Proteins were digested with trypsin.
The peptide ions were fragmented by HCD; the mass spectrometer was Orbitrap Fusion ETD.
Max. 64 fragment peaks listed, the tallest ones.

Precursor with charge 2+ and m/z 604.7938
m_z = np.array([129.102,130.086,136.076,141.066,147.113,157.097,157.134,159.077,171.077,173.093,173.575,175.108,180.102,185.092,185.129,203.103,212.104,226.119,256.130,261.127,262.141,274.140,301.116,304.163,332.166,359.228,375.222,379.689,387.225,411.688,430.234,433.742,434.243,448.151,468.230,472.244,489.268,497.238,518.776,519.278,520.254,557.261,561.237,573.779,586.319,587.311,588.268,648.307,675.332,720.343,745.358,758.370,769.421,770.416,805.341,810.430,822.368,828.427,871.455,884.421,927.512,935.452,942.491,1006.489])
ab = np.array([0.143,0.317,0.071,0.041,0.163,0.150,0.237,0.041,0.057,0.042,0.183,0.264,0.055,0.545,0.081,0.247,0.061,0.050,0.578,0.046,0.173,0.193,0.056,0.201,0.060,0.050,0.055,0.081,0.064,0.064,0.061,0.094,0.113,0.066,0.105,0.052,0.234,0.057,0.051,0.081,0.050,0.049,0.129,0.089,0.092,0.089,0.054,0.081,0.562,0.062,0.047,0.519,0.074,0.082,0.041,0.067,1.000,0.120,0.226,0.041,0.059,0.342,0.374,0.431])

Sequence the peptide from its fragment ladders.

The precursor ion (m/z 604.7938, charge 2+) has a neutral mass of 1207.573 Da.

In the y series, reading runs from the C-terminus and begins at water plus a proton (19.018):
y1 147.113: +128.095 = K
y2 262.141: +115.028 = D
y3 375.222: +113.081 = L/I
y4 489.268: +114.046 = N
y? 675.332: +186.064 = perhaps W, or A + D, or E + G (order unknown)
y? 822.368: +147.036 = M(+15.99)
y? 935.452: +113.084 = L/I
y? 1006.489: +71.037 = A
Whole peptide (MH+) minus the last y ion: 202.09 = perhaps A + M, or T + T (order unknown)

Take a proton (1.007) as the start and read the b series from the N-terminus:
b2 203.103: +202.096 = perhaps A + M, or T + T (order unknown)
b3 274.140: +71.037 = A
b4 387.225: +113.085 = L/I

So far the sequence reads {202.096}ALM[Oxidation]{186.064}NLDK, with masses in place of the unread parts. Read L as L or I.

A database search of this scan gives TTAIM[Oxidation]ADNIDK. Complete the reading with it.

The gap of 202.096 is TT, calculated 202.095.
The gap of 186.064 is AD, calculated 186.064.
Its calculated mass is 1207.575 Da, and the precursor gives 1207.573.

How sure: very high
Fragment assignments: 147.113 (y1 +K), 262.141 (y2 +D), 375.222 (y3 +I), 489.268 (y4 +N), 675.332 (y6 +AD), 822.368 (y7 +M[Oxidation]), 411.688 (y7++), 935.452 (y8 +I), 468.230 (y8++), 1006.489 (y9 +A), 203.103 (b2 +TT), 274.140 (b3 +A), 387.225 (b4 +I), 129.102 (y1-H2O), 130.086 (y1-NH3), 472.244 (y4-NH3), 758.370 (y7-CH4SO), 805.341 (y7-NH3), 379.689 (y7-CH4SO++), 871.455 (y8-CH4SO), 942.491 (y9-CH4SO), 185.092 (b2-H2O), 256.130 (b3-H2O), 175.108 (a2), 359.228 (a4), 157.134 (internal AI-CO), 173.093 (internal TA), 185.129 (internal AI), 261.127 (internal IM[Oxidation]), 301.116 (internal ADN), 332.166 (internal AIM[Oxidation]), 448.151 (internal M[Oxidation]ADN)